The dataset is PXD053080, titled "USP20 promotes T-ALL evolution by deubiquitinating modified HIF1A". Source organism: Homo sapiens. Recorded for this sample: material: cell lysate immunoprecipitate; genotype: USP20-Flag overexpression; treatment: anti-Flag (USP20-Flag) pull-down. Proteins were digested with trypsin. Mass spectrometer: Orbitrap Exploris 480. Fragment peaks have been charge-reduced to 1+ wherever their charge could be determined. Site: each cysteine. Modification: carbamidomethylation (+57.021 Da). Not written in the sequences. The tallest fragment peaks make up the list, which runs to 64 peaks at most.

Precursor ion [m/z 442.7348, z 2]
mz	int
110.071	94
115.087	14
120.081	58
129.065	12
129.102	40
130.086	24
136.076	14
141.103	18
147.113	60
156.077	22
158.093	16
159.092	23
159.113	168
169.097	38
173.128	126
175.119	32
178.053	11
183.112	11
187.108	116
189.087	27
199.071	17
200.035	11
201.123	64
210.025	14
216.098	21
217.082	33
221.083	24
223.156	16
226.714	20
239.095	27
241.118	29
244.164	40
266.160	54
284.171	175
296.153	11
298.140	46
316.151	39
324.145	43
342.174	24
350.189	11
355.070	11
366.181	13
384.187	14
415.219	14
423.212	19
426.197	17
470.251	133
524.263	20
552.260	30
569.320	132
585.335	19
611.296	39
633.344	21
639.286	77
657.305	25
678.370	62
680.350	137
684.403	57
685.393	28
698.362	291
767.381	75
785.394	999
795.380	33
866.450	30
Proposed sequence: VSEVWHK - firm, 99%
Theoretical neutral mass: 883.4552 Da
Precursor mass error: -0.2 ppm
Intensity explained: 72%
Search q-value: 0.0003
Source protein: Ubiquitin carboxyl-terminal hydrolase 20 (USP20, Q9Y2K6)
Location: 196-202
Termini: one end was not made by the enzyme
Marked peaks:
| m/z | ion |
|---|---|
| 110.071 | imm H |
| 129.102 | y1-H2O |
| 130.086 | y1-NH3 |
| 147.113 | y1 |
| 159.092 | imm W |
| 159.113 | a2 |
| 169.097 | b2-H2O |
| 187.108 | b2 |
| 189.087 | internal SE-CO |
| 199.071 | internal SE-H2O |
| 217.082 | internal SE |
| 266.160 | y2-H2O |
| 284.171 | y2 |
| 296.153 | internal WH-CO |
| 298.140 | b3-H2O |
| 316.151 | b3 |
| 324.145 | internal WH |
| 415.219 | b4 |
| 423.212 | internal VWH |
| 470.251 | y3 |
| 552.260 | internal EVWH |
| 569.320 | y4 |
| 680.350 | y5-H2O |
| 698.362 | y5 |
| 767.381 | y6-H2O |
| 785.394 | y6 |